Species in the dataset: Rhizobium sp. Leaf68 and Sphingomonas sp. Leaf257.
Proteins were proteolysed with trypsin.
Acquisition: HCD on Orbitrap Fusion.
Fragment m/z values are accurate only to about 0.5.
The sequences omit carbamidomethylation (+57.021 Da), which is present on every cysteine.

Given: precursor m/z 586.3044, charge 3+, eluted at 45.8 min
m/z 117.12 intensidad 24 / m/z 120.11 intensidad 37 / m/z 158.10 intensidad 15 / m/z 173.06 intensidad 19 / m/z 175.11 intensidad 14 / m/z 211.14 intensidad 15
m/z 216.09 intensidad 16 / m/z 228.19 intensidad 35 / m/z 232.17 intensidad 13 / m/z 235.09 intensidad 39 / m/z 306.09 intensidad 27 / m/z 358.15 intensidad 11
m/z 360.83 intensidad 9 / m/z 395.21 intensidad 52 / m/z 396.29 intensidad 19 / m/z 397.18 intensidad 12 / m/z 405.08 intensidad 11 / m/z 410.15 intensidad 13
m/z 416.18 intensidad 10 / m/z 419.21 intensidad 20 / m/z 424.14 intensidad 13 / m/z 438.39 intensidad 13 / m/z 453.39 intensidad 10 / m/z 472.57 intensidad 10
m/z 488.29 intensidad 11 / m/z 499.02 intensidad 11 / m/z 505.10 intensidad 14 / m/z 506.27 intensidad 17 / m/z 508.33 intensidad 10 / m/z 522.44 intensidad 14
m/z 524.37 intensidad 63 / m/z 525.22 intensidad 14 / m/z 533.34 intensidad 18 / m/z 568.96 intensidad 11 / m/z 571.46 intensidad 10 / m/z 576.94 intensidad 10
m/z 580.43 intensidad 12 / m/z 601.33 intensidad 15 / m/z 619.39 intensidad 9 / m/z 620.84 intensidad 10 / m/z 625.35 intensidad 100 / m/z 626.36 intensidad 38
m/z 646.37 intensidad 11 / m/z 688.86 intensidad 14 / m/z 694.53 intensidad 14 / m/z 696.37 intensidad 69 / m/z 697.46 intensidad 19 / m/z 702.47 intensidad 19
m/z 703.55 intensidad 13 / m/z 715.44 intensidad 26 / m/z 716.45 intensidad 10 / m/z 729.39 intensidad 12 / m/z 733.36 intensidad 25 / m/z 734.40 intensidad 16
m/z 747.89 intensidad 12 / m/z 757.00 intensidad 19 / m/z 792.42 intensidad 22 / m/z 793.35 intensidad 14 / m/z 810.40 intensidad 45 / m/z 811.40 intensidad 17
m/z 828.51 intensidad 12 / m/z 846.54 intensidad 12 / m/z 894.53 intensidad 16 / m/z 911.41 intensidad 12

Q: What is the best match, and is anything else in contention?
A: VQPHAISITNATEYGR
Est. probability: 0.99

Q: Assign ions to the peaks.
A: 158.10 y1-NH3 | 175.11 y1 | 211.14 b2-NH3 | 228.19 b2 | 232.17 y2 | 395.21 y3 | 396.29 y3 isotope | 506.27 y4-H2O | 522.44 b10-H2O^2+ | 524.37 y4 | 525.22 y4 isotope | 533.34 b5 | 580.43 prec-H2O^3+ | 625.35 y5 | 626.36 y5 isotope | 646.37 b6 | 696.37 y6 | 697.46 y6 isotope | 715.44 b7-H2O | 733.36 b7 | 810.40 y7 | 811.40 y7 isotope | 828.51 b8-H2O | 846.54 b8 | 911.41 y8

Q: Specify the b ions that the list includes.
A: b2, b5, b6, b7 and b8.

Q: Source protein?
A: Low specificity L-threonine aldolase (HKX05_18975, A0A7Y7QYY1, Sphingomonas sanguinis), residues 130 to 145 (other genes whose proteins hold it: 3).

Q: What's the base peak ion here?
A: m/z 625.35 is assigned as y5, that is, the last 5 residues (TEYGR), charge 1+.